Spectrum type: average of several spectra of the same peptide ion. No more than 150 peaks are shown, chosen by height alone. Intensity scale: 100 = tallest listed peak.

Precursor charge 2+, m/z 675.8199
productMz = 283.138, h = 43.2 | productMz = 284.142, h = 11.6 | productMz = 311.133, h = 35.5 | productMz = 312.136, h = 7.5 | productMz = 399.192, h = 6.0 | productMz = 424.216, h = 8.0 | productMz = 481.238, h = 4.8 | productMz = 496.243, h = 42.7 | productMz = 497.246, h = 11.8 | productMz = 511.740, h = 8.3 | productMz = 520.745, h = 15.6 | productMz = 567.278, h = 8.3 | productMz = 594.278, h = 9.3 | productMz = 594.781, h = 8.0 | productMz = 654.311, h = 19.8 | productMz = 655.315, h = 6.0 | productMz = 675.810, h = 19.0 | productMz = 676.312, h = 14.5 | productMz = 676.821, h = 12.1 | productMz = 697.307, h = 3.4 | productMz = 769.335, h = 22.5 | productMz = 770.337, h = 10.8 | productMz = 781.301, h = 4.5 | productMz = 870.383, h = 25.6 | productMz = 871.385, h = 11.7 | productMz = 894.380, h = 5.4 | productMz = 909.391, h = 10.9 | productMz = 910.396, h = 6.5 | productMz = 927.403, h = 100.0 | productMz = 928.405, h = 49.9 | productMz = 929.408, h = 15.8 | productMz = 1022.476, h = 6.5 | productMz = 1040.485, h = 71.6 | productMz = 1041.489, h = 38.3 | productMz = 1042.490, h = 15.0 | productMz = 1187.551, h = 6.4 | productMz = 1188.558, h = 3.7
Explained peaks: y3 = 399.192, y4 = 496.243, y5 = 567.278, y6 = 654.311, y7 = 769.335, y8 = 870.383, y9 = 927.403, y10 = 1040.485, y10^2 = 520.745, y11 = 1187.551, y11^2 = 594.278, b2 = 311.133, b3 = 424.216, b4 = 481.238, b6 = 697.307, y9-H2O = 909.391, y10-H2O = 1022.476, y10-H2O^2 = 511.740, a2 = 283.138, parent^2 = 675.810, a2 13C = 284.142, b2 13C = 312.136, y4 13C = 497.246, y11^2 13C = 594.781, y6 13C = 655.315, parent^2 13C = 676.312, parent^2 13C2 = 676.821, y7 13C = 770.337, y8 13C = 871.385, y9-H2O 13C = 910.396, y9 13C = 928.405, y9 13C2 = 929.408, y10 13C = 1041.489, y10 13C2 = 1042.490, y11 13C = 1188.558
Top candidate: YFLGTDSAPHDK, 99%
Modified residues: none
Chemical formula: C61H87N15O20
Intensity explained: 99%
Bond coverage: 9 of 11
Residues whose order the peaks leave open: H10-K12

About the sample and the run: Origin (species): Zea mays. The data were collected using CID fragmentation.